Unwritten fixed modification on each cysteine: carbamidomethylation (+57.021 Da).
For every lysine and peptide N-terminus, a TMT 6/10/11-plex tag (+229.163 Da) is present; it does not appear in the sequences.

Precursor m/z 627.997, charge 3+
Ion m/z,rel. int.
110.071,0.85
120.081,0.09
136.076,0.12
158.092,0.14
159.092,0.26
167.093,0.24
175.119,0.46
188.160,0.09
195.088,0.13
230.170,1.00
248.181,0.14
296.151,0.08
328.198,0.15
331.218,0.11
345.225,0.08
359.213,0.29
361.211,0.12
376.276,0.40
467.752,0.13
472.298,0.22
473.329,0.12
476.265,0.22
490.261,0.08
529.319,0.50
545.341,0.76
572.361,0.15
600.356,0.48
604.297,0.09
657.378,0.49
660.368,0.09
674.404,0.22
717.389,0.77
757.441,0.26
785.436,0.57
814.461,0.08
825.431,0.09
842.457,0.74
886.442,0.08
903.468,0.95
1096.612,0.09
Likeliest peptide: ELGAGQGHWGDSLGLR
Posterior probability: 99%
PTMs: only the fixed ones; Chemical formula: C79[13C]4H129N24[15N]O25; Calculated monoisotopic mass: 1880.9696 Da; Intensity explained: 85%; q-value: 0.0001; Observed mass: 1880.969 Da; Order not shown by the fragments: S12-L13, G14-L15
Peaks accounted for: 110.07 is H immonium, 158.09 is y1-17, 159.09 is W immonium, 167.09 is int GH-28, 175.12 is y1, 195.09 is int GH, 230.17 is cleaved tag, 328.20 is y3-17, 331.22 is a1, 345.23 is y3, 359.21 is b1, 472.30 is b2, 490.26 is b8^2, 529.32 is b3, 545.34 is y5, 572.36 is a4, 600.36 is b4, 604.30 is y11-18^2, 657.38 is b5, 660.37 is y6, 717.39 is y7, 757.44 is a6, 785.44 is b6, 814.46 is a7, 825.43 is b7-17, 842.46 is b7, 886.44 is y8-17, 903.47 is y8

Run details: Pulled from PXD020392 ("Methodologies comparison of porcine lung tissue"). The sample is from Sus scrofa domesticus. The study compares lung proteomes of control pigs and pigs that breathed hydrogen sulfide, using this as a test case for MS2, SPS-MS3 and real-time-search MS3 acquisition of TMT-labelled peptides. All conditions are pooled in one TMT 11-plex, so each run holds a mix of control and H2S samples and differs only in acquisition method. Sample conditions: material: lung tissue; tmt mix: control and hydrogen sulfide inhalation lung samples; fraction: fraction 4. Proteolysis was carried out with trypsin. Instrument used: Orbitrap Fusion Lumos. Fragmentation used: HCD.